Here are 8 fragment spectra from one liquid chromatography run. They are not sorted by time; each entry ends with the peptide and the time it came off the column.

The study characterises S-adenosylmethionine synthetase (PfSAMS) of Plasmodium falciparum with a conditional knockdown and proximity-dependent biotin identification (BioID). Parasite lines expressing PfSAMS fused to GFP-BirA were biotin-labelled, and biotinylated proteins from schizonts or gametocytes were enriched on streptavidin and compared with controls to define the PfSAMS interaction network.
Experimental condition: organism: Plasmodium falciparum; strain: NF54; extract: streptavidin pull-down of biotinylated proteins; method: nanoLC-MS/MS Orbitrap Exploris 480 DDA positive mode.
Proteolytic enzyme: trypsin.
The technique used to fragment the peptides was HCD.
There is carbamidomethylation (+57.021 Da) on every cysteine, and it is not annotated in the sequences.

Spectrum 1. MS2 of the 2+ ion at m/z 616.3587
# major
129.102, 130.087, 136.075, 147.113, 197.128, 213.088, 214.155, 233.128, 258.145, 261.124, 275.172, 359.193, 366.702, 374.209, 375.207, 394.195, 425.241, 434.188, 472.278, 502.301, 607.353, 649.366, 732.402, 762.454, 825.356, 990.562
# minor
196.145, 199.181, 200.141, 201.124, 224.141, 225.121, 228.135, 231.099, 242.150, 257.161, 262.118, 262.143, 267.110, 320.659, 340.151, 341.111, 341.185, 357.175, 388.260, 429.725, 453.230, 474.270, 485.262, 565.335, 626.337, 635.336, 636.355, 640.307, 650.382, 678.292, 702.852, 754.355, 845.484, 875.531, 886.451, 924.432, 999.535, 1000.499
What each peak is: 129.102 [y1-H2O], 130.087 [y1-NH3], 147.113 [y1], 214.155 [a2], 224.141 [b2-H2O], 225.121 [b2-NH3], 242.150 [b2], 257.161 [y2-H2O], 258.145 [y2-NH3], 275.172 [y2], 340.151 [b3-NH3], 357.175 [b3], 388.260 [y3], 453.230 [b4-NH3], 502.301 [y4], 565.335 [b5-H2O], 607.353 [precursor-H2O^2], 649.366 [y5], 762.454 [y6], 875.531 [y7], 990.562 [y8]
Assignment: QLDLLFNLQK
Certainty: very high
Also possible: none in contention
Retention time: 37.9 min

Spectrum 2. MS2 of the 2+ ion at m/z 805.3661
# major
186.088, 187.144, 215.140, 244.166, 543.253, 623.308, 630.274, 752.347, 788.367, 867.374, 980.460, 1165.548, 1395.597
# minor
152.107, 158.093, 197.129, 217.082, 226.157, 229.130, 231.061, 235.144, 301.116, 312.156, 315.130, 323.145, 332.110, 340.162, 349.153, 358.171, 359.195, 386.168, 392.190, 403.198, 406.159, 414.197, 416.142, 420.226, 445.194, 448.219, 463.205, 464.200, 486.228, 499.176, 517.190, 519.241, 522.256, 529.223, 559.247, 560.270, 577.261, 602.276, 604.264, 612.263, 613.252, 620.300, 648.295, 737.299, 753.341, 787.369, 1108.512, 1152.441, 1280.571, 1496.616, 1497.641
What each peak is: 158.093 [int. GQ-CO], 186.088 [int. GQ], 187.144 [a2], 197.129 [b2-H2O], 215.140 [b2], 217.082 [int. TD], 226.157 [y2-H2O], 231.061 [int. DD], 244.166 [y2], 301.116 [int. DGQ], 312.156 [b3-H2O], 332.110 [int. TDD], 359.195 [y3], 414.197 [int. DGQI], 416.142 [int. DDGQ], 445.194 [b4], 522.256 [y4], 602.276 [a6], 612.263 [b6-H2O], 613.252 [b6-NH3], 623.308 [y5], 630.274 [b6], 752.347 [y6], 867.374 [y7], 980.460 [y8], 1108.512 [y9], 1165.548 [y10], 1280.571 [y11], 1395.597 [y12]
Assignment: ITDDGQIDETYDPK
Certainty: very high
Also possible: none in contention
Retention time: 20.8 min

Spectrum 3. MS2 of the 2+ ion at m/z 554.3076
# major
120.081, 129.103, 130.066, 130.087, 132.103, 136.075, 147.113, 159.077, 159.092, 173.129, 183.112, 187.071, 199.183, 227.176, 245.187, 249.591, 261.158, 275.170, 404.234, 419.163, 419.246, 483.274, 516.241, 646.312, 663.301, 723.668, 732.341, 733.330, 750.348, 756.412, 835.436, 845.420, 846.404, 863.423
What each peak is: 120.081 [imm F], 132.103 [y1], 159.077 [int. AS], 183.112 [b2-NH3], 227.176 [y2-H2O], 245.187 [y2], 516.241 [b5], 663.301 [b6], 732.341 [b7-H2O], 733.330 [b7-NH3], 750.348 [b7], 835.436 [a8], 845.420 [b8-H2O], 846.404 [b8-NH3], 863.423 [b8]
Assignment: KASNDFSLLL
Certainty: very high
Also possible: none in contention
Retention time: 36.9 min

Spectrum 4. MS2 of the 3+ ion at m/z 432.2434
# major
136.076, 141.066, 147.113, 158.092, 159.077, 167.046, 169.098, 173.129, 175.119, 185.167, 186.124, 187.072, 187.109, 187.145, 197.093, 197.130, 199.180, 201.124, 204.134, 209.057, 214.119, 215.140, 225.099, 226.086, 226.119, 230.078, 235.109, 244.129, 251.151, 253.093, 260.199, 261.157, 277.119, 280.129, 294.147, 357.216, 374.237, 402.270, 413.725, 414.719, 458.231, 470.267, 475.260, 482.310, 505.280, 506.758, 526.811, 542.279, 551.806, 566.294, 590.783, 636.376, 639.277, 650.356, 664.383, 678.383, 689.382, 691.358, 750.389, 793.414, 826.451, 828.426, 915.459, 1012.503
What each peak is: 147.113 [y1], 225.099 [b2-H2O], 226.086 [b2-NH3], 244.129 [y2-NH3], 261.157 [y2], 357.216 [y3-NH3], 374.237 [y3], 413.725 [y7^2], 470.267 [y8^2], 526.811 [y9^2], 566.294 [b10-NH3^2], 689.382 [y6], 826.451 [y7]
Assignment: NQILHDSILNK
Certainty: very high
Also possible: none in contention
Probable co-eluting peptide: VNAPSHWMLNK, charge 3, m/z 432.89; its peaks: 214.119 [b2], 505.280 [y4], 691.358 [y5], 828.426 [y6], 1012.503 [y8]
Retention time: 23.7 min

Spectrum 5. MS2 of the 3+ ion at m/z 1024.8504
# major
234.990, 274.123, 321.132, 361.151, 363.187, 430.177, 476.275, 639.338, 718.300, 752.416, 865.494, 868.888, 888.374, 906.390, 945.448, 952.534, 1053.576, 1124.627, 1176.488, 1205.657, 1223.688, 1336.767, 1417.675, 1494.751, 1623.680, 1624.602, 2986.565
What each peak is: 274.123 [b2], 361.151 [b3], 363.187 [y3], 430.177 [b4-H2O], 476.275 [y4], 639.338 [y5], 752.416 [y6], 865.494 [y7], 888.374 [b8-H2O], 906.390 [b8], 952.534 [y8], 1053.576 [y9], 1124.627 [y10], 1205.657 [y11-H2O], 1223.688 [y11], 1336.767 [y12], 1623.680 [b16]
Assignment: ICSSIDETLGDGSSSNLIVATSLIYLSEK
Certainty: very high
Also possible: none in contention
Retention time: 45.4 min

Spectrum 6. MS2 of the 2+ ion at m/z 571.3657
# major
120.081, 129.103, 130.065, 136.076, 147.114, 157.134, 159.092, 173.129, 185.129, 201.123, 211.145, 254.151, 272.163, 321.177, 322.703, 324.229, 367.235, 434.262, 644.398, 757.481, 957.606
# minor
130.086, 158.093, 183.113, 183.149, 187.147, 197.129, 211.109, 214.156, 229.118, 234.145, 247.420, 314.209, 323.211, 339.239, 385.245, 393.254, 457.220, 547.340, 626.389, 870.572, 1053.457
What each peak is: 129.103 [y1-H2O], 130.086 [y1-NH3], 147.114 [y1], 157.134 [a2], 173.129 [int. IS-CO], 183.113 [int. IS-H2O], 183.149 [int. IP-CO], 185.129 [b2], 201.123 [int. IS], 211.145 [int. IP], 234.145 [y2], 254.151 [b3-H2O], 272.163 [b3], 314.209 [int. ISI], 321.177 [y3], 322.703 [y6^2], 324.229 [int. IIP], 367.235 [b4-H2O], 385.245 [b4], 434.262 [y4], 547.340 [y5], 626.389 [y6-H2O], 644.398 [y6], 757.481 [y7], 870.572 [y8], 957.606 [y9]
Assignment: AISIIPIISSK
Certainty: very high
Also possible: none in contention
Retention time: 37.7 min

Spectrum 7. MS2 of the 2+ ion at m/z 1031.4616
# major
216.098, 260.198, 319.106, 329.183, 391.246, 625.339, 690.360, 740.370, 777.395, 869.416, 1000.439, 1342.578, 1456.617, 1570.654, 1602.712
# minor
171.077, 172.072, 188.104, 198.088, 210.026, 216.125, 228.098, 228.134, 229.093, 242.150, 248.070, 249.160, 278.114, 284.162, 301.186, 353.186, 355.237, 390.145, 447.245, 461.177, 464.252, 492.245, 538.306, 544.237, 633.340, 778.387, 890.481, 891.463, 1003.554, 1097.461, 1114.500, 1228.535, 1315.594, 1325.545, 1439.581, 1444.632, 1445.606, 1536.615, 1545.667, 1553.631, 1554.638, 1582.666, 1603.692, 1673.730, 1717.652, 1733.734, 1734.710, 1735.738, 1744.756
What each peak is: 188.104 [a2], 198.088 [b2-H2O], 216.098 [b2], 228.134 [int. NL], 229.093 [int. NN], 260.198 [y2], 278.114 [int. YN], 301.186 [a3], 329.183 [b3], 464.252 [a4], 492.245 [b4], 538.306 [y4], 625.339 [y5], 740.370 [y6], 869.416 [y7], 1000.439 [y8], 1097.461 [y9-NH3], 1114.500 [y9], 1228.535 [y10], 1325.545 [y11-NH3], 1342.578 [y11], 1439.581 [y12-NH3], 1456.617 [y12], 1553.631 [y13-NH3], 1554.638 [y13-NH3 iso1], 1570.654 [y13], 1733.734 [y14]
Assignment: TNLYNNNNNMEDSFMIK
Certainty: very high
Also possible: none in contention
Retention time: 30.9 min

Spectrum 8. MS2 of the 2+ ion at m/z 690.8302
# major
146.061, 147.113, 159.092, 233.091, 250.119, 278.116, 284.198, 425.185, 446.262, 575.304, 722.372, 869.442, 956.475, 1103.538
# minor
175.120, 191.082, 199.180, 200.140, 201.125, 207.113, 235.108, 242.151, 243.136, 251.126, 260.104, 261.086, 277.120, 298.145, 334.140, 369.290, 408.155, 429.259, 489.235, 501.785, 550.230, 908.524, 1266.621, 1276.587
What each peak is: 147.113 [y1], 207.113 [int. FS-CO], 235.108 [int. FS], 243.136 [int. LE], 250.119 [a2], 260.104 [b2-H2O], 261.086 [b2-NH3], 277.120 [int. FE], 278.116 [b2], 334.140 [int. FEG], 408.155 [b3-NH3], 425.185 [b3], 446.262 [y4], 575.304 [y5], 722.372 [y6], 869.442 [y7], 956.475 [y8], 1103.538 [y9]
Assignment: NYFSFFEGLEK
Certainty: very high
Also possible: none in contention
Retention time: 40.0 min